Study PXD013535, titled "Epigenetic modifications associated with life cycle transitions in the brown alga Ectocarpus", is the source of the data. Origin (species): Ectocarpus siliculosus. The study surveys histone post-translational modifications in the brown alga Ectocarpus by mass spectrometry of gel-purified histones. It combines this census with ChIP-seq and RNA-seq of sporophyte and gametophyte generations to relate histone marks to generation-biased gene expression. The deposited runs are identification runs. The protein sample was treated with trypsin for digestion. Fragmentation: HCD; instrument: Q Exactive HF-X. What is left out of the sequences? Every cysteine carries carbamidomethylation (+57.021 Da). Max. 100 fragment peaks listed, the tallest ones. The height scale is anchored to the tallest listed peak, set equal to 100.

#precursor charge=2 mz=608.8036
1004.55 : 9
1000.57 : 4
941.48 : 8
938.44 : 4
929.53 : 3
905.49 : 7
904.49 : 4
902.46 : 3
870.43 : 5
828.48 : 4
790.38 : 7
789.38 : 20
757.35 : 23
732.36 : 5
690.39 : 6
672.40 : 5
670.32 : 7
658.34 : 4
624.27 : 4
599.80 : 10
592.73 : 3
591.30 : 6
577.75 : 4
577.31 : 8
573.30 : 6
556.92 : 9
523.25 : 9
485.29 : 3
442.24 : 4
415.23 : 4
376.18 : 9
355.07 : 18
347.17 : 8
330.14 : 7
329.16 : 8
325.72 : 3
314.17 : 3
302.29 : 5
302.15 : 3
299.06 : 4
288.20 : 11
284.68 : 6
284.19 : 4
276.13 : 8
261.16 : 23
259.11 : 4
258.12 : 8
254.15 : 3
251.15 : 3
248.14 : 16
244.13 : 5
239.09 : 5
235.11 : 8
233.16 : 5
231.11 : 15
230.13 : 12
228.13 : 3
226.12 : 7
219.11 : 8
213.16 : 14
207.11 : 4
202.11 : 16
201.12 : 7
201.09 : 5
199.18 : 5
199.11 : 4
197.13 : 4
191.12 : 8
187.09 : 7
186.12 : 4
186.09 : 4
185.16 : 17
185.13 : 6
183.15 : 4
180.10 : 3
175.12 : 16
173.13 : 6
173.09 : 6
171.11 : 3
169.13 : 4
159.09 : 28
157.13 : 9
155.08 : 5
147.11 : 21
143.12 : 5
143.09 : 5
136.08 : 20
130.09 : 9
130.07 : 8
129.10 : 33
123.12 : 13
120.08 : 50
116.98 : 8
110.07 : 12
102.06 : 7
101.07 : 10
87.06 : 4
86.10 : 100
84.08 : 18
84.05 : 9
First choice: QFAISFFDNK - near certain, 99%
Formula: C58H81N13O16 | Monoisotopic mass: 1215.5924 Da | Precursor mass error: +0.2 ppm | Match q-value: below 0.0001
Fragment ions:
84.05,imm. Q-17
84.08,imm. K-17
86.10,imm. L/I
87.06,imm. N
101.07,a_1
120.08,imm. F
129.10,y_1-18
130.09,y_1-17
147.11,y_1
244.13,y_2-17
248.14,a_2
258.12,b_2-18
259.11,b_2-17
261.16,y_2
276.13,b_2
329.16,b_3-18
330.14,b_3-17
347.17,b_3
376.18,y_3
442.24,b_4-18
523.25,y_4
599.80,prec-18(2+)
670.32,y_5
757.35,y_6
870.43,y_7
938.44,b_8-18
941.48,y_8